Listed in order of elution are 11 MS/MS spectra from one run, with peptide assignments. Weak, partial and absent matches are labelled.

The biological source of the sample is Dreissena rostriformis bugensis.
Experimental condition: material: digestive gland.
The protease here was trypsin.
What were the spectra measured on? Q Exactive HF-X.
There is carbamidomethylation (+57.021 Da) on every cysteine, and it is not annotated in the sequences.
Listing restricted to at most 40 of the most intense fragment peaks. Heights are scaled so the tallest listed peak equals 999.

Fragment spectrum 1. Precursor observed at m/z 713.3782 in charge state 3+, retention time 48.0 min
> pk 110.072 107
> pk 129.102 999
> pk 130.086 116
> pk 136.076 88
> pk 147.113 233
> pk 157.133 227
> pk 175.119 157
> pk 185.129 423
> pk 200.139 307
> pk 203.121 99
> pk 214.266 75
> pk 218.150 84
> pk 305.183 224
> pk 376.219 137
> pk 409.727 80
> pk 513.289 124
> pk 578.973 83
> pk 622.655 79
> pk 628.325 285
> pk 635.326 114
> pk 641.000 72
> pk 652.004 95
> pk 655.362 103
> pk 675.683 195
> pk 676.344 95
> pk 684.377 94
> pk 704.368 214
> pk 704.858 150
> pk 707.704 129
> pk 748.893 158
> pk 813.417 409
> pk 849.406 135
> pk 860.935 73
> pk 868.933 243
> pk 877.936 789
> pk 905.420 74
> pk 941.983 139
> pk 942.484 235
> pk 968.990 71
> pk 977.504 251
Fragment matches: y(1)-H2O = 129.102 | y(15)^2+ = 877.936 | b(2) = 185.129 | b(14)^2+ = 813.417 | y(2)-H2O = 200.139 | y(16)^3+ = 628.325 | y(17)^2+ = 977.504 | y(15)-H2O^2+ = 868.933 | y(16)^2+ isotope = 942.484 | y(1) = 147.113 | a(2) = 157.133 | y(3) = 305.183 | y(18)^3+ = 675.683 | b(13)^2+ = 748.893 | y(16)^2+ = 941.983 | y(4) = 376.219 | parent-NH3^3+ = 707.704 | y(1)-NH3 = 130.086 | imm. H = 110.072 | y(17)^3+ = 652.004 | y(12)^2+ = 684.377 | y(2) = 218.150 | y(17)-NH3^2+ = 968.990
Ranking:
1) LAAKEEELT(+27.99)QLKNEHASAK | 50%
2) LAAKEEELTQLK(+27.99)NEHASAK | 30%
The peaks do not settle the modification site.

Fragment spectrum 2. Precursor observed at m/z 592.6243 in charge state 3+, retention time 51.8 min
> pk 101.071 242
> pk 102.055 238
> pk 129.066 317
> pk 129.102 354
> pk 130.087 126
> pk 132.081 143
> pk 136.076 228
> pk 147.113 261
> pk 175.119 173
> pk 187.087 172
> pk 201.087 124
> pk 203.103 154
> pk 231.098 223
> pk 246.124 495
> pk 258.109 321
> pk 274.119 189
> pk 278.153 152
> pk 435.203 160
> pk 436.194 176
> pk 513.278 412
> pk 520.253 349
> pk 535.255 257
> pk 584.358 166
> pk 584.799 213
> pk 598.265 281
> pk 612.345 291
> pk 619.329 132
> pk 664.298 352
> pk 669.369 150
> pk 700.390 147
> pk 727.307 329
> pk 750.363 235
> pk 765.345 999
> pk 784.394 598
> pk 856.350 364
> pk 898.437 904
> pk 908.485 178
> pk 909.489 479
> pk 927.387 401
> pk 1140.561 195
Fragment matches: y(6) = 765.345 | b(8) = 898.437 | b(7) = 784.394 | b(4) = 513.278 | y(1)-H2O = 129.102 | y(5) = 664.298 | b(5) = 612.345 | y(1) = 147.113 | y(4) = 535.255 | imm. Q = 101.071 | imm. E = 102.055 | y(2) = 278.153 | b(6) = 669.369 | y(1)-NH3 = 130.087
Ranking:
1) VREQVGDNITEQQ(+0.98)MK | 50%
2) VREQVGDNITEQ(+0.98)QMK | 50%
The peaks do not settle the modification site.

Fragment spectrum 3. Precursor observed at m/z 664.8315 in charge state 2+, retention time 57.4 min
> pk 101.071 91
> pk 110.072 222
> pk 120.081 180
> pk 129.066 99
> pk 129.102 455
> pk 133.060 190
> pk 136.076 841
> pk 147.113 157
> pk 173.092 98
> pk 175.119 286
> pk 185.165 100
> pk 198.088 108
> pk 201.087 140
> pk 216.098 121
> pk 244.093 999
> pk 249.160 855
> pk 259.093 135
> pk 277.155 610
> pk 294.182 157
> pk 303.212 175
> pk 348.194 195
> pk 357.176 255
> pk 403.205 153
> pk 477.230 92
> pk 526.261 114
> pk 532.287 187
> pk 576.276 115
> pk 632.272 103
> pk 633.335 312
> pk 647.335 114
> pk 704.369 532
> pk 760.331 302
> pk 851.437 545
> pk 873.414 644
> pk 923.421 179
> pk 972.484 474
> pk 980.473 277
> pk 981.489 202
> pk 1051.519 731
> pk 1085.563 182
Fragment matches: b(2) = 244.093 | y(7) = 873.414 | y(8) = 972.484 | y(6) = 760.331 | y(1) = 175.119 | b(3) = 357.176 | y(9) = 1085.563 | y(3) = 403.205 | a(2) = 216.098 | y(5) = 632.272 | imm. Q = 101.071
Ranking:
1) NQ(+0.98)IVIQNDNNR | 65%
2) N(+0.98)QIVIQNDNNR | 30%
The peaks do not settle the modification site.

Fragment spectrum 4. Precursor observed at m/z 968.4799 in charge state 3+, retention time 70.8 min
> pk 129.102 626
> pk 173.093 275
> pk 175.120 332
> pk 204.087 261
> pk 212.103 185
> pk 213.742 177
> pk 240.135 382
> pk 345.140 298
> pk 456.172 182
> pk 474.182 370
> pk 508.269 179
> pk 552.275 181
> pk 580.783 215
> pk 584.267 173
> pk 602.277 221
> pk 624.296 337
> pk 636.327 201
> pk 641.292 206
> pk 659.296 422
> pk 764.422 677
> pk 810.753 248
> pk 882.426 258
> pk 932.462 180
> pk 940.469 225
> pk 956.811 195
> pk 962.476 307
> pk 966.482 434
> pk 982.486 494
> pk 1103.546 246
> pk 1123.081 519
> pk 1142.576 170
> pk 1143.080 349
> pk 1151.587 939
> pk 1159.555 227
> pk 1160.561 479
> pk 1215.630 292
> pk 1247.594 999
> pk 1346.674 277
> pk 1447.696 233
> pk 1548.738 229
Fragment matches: no assignments
Ranking: no peptide assigned

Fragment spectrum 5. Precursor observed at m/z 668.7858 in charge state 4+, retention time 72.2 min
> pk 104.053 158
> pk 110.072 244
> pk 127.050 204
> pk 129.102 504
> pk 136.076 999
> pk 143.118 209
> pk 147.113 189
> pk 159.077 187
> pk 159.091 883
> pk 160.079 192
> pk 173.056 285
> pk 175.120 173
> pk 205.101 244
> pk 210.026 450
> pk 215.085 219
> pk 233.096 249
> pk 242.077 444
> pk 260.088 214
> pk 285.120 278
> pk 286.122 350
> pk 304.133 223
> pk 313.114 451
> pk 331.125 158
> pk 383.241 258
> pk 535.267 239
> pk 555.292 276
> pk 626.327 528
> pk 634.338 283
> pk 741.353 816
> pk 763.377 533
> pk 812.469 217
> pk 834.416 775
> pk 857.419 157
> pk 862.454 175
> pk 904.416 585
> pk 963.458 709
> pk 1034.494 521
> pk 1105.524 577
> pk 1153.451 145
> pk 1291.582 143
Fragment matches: no assignments
Ranking: none found

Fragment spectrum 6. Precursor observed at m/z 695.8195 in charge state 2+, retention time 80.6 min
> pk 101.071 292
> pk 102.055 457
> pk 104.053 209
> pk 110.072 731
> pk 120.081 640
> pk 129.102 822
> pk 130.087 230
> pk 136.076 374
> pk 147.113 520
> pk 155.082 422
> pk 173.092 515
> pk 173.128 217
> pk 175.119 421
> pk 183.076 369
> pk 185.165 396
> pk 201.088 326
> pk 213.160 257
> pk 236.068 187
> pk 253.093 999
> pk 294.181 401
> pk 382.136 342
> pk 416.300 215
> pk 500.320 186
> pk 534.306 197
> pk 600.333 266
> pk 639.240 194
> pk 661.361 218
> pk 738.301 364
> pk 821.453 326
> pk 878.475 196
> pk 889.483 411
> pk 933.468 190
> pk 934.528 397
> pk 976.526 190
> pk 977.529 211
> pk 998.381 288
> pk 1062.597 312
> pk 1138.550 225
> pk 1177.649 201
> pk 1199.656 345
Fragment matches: no assignments
Ranking: none found

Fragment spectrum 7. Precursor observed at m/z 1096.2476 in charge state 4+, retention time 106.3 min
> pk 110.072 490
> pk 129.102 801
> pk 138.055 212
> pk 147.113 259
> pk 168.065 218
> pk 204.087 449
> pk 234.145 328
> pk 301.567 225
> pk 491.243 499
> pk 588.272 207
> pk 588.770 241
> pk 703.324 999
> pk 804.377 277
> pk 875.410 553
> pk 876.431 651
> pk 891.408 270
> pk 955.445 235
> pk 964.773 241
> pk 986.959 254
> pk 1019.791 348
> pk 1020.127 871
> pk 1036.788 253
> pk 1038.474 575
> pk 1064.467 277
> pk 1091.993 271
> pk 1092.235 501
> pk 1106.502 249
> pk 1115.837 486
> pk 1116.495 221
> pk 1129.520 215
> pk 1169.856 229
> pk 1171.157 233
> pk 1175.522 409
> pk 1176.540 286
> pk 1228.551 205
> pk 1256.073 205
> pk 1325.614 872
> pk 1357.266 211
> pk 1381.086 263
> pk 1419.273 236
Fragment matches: no assignments
Ranking: no reliable match

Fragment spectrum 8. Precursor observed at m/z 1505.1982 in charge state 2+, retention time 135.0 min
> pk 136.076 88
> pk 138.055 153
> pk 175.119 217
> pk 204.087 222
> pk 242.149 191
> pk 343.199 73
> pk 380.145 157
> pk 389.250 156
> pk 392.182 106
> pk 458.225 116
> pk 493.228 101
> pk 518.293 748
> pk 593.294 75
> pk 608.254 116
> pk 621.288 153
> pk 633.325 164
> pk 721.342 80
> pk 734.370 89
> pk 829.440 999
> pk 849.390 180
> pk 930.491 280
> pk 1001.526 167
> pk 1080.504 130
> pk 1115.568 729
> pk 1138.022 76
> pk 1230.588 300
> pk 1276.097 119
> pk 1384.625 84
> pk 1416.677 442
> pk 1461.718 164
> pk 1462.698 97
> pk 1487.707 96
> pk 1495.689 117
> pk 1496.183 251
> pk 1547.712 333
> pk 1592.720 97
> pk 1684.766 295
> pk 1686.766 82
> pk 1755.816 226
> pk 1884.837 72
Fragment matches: y(7) = 829.440 | y(4) = 518.293 | y(10) = 1115.568 | y(12) = 1416.677 | y(13) = 1547.712 | y(11) = 1230.588 | y(14) = 1684.766 | y(8) = 930.491 | parent-NH3^2+ = 1496.183 | y(15) = 1755.816 | y(1) = 175.119 | b(2) = 242.149 | b(7) = 849.390 | y(9) = 1001.526 | y(5) = 633.325 | b(12) = 1461.718 | int. TDY = 380.145 | y(3) = 389.250 | b(5) = 621.288 | y(18)^2+ = 1080.504 | y(21)^2+ = 1276.097 | parent-H2O^2+ = 1495.689 | b(4) = 458.225 | int. DYI = 392.182 | int. TDYI = 493.228 | b(13) = 1592.720 | b(6) = 734.370 | imm. Y = 136.076 | y(19)^2+ = 1138.022 | a(5) = 593.294 | b(3) = 343.199
Ranking:
1) LQTDYIDLYQAHMWDNATPVDETLR selected as M+1 | 85%

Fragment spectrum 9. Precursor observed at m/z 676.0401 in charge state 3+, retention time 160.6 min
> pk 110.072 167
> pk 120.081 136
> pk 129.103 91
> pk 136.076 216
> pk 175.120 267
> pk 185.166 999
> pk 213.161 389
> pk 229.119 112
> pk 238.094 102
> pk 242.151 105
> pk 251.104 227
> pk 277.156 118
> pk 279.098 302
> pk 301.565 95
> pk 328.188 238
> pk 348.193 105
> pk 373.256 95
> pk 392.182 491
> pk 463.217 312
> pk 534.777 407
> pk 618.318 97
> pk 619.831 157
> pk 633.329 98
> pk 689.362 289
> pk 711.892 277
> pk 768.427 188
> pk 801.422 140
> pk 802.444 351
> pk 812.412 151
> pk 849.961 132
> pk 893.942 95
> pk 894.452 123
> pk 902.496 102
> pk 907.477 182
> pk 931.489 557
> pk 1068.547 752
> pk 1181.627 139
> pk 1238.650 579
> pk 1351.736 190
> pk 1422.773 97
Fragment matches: no assignments
Ranking: none found

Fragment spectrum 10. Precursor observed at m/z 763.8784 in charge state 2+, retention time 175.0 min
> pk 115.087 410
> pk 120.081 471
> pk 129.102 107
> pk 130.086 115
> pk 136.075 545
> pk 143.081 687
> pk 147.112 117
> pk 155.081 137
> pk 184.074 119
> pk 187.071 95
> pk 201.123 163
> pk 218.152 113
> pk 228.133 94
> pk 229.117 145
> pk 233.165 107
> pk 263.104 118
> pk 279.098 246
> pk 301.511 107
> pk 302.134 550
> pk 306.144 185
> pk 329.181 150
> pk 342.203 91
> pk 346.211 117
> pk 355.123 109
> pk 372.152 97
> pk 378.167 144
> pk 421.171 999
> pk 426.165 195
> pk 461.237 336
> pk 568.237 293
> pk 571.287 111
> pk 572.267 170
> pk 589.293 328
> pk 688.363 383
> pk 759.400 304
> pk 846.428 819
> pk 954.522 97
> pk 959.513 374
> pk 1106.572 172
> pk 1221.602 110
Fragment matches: b(3) = 421.171 | y(8) = 846.428 | b(1) = 143.081 | imm. Y = 136.075 | imm. F = 120.081 | a(1) = 115.087 | y(6) = 688.363 | y(9) = 959.513 | y(4) = 461.237 | y(5) = 589.293 | y(7) = 759.400 | b(4) = 568.237 | int. YD = 279.098 | int. YDF = 426.165 | b(2) = 306.144 | y(10) = 1106.572 | y(5)-NH3 = 572.267 | y(2)-NH3 = 201.123 | y(3)-NH3 = 329.181 | int. DF = 263.104 | y(1) = 147.112 | y(3) = 346.211 | y(1)-NH3 = 130.086 | y(2) = 218.152 | y(5)-H2O = 571.287 | y(11) = 1221.602 | y(1)-H2O = 129.102 | int. QDQ = 372.152 | int. VQ = 228.133
Ranking:
1) (+43.01)-VYDFLSAVQDQAK | 90%

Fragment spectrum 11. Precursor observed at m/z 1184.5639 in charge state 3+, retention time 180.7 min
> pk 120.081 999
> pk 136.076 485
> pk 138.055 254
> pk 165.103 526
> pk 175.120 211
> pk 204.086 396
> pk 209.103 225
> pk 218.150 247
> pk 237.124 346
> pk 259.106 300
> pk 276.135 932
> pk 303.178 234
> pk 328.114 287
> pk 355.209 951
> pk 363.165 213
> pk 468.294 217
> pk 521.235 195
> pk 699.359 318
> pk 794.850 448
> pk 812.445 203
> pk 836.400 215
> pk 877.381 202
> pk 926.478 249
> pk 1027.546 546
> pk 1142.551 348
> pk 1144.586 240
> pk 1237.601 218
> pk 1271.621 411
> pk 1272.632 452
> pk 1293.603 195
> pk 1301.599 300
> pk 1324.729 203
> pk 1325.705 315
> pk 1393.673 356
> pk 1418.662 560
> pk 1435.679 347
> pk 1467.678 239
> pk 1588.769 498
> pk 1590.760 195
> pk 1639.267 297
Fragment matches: imm. F = 120.081 | y(3) = 355.209 | b(2) = 276.135 | y(12) = 1418.662 | y(9) = 1027.546 | y(14) = 1588.769 | imm. Y = 136.076 | y(11) isotope = 1272.632 | y(11) = 1271.621 | y(10) = 1142.551 | y(6) = 699.359 | b(2)-NH3 = 259.106 | y(8) = 926.478 | y(2) = 218.150 | int. HA = 209.103 | y(4) = 468.294 | b(3) = 363.165 | y(7) = 812.445 | b(5) = 521.235
Ranking:
1) FQSSAVM(+15.99)ALQEASEAYLVGLFEDTNLCAIHAK with a sodium ion in place of a proton (+21.982 Da) (unlocalised) | 40%